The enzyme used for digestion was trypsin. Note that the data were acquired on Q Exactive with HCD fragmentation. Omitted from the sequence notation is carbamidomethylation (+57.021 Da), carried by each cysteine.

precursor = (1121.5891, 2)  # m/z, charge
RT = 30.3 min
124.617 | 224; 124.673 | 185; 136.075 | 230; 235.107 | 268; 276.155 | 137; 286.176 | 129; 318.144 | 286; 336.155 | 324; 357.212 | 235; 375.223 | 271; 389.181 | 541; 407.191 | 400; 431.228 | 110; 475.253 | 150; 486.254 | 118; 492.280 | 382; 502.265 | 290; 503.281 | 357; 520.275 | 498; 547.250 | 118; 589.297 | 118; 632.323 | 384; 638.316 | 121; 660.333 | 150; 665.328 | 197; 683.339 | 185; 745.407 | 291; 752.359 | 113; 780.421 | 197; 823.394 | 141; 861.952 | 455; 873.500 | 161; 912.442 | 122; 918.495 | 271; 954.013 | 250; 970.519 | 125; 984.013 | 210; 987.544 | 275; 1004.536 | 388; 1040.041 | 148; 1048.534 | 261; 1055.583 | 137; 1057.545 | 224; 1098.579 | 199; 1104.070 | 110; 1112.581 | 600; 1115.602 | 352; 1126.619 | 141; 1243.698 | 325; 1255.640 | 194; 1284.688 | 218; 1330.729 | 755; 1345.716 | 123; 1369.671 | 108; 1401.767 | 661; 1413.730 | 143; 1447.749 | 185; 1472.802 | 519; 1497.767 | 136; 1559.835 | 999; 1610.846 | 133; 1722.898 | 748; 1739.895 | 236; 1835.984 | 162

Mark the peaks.
276.155: y2 +EK
375.223: y3 +V
503.281: y4 +Q
632.323: y5 +E
745.407: y6 +L
873.500: y7 +K
987.544: y8 +N
1115.602: y9 +Q
1243.698: y10 +K
1330.729: y11 +S
1401.767: y12 +A
1472.802: y13 +A
1559.835: y14 +S
780.421: y14++
1722.898: y15 +Y
861.952: y15++
1835.984: y16 +L
918.495: y16++
954.013: y17++ +A
1004.536: y18++ +T
235.107: b2 +YA
336.155: b3 +T
407.191: b4 +A
520.275: b5 +L
683.339: b6 +Y
912.442: b9 +SAA
1255.640: b12 +SKQ
1369.671: b13 +N
1497.767: b14 +K
1610.846: b15 +L
1739.895: b16 +E
984.013: b18++ +QV
1048.534: b19++ +E
357.212: y3-H2O
486.254: y4-NH3
970.519: y8-NH3
1098.579: y9-NH3
318.144: b3-H2O
389.181: b4-H2O
502.265: b5-H2O
665.328: b6-H2O
752.359: b7-H2O
823.394: b8-H2O
492.280: a5
1112.581: prec-H2O++
286.176: internal TAL
136.075: immonium Y

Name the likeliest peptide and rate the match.
  YATALYSAASKQNKLEQVEK - near certain, 99%

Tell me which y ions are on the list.
y2, y3, y4, y5, y6, y7, y8, y9, y10, y11, y12, y13, y14, y15, y16, y17 and y18.

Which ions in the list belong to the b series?
b2, b3, b4, b5, b6, b9, b12, b13, b14, b15, b16, b18 and b19.